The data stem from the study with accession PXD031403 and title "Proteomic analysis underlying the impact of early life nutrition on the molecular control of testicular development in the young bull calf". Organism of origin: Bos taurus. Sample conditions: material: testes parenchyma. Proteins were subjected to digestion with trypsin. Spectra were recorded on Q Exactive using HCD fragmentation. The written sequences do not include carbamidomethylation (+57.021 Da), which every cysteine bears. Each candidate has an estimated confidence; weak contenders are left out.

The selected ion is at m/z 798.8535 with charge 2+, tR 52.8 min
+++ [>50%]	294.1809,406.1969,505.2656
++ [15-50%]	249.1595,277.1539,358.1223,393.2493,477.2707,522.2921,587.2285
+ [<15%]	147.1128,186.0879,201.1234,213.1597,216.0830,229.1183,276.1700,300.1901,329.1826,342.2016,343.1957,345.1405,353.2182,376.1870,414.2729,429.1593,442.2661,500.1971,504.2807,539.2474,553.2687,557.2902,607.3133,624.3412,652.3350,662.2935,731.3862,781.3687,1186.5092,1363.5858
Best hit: SWHDMQVSNAYMK
Confidence: fairly confident
Competing matches: -
PTMs: none
Precursor error: +4.0 ppm
Share of listed intensity explained: 4%
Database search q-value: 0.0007
Organism: Bos taurus
Measured neutral mass: 1595.692 Da
Order not shown by the fragments: S1-W2, D4-M12
Peak assignments: y1 = 147.1128, y11++ = 662.2935, y10 = 1186.5092